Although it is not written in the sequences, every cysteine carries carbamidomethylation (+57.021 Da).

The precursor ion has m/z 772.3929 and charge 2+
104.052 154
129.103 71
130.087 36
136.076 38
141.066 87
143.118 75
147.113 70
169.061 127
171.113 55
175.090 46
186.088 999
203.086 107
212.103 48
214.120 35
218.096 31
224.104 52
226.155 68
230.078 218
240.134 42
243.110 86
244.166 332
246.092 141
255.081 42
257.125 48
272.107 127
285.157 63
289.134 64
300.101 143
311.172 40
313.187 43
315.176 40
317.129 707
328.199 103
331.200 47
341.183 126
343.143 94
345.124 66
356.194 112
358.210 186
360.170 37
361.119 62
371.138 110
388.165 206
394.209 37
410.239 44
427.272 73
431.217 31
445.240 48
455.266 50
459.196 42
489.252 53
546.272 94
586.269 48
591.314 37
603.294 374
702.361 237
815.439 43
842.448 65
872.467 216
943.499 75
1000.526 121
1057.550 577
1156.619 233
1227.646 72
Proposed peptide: ANMAVGGAGIVGGMNPK, 99%
Mods: none; Matched intensity: 80%; Bonds covered: 15 of 16; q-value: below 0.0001; Source protein: Glutaconyl-CoA decarboxylase subunit alpha (HMPREF9195_01433, A0AA87TER5)
Fragment ions: immonium M at 104.05; y1-H2O at 129.10; y1-NH3 at 130.09; int. AV-CO at 143.12; y1 at 147.11; b2-NH3 at 169.06; int. AV at 171.11; int. MA-CO at 175.09; b2 at 186.09; int. MA at 203.09; int. NP at 212.10; int. VGG at 214.12; int. NM-CO at 218.10; y2-H2O at 226.16; int. GGAG at 243.11; y2 at 244.17; int. NM at 246.09; int. AVGG at 285.16; a3 at 289.13; b3-NH3 at 300.10; b3 at 317.13; y3-NH3 at 341.18; int. MNP at 343.14; y3 at 358.21; a4 at 360.17; b4-NH3 at 371.14; b4 at 388.17; y4 at 489.25; y5 at 546.27; y6-NH3 at 586.27; y6 at 603.29; y7 at 702.36; y8 at 815.44; y9 at 872.47; y10 at 943.50; y11 at 1000.53; y12 at 1057.55; y13 at 1156.62; y14 at 1227.65

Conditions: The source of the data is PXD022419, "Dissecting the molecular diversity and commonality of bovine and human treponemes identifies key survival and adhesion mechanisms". Experimental condition: material: cell pellet. The sample was digested using trypsin. What were the spectra measured on? Q Exactive.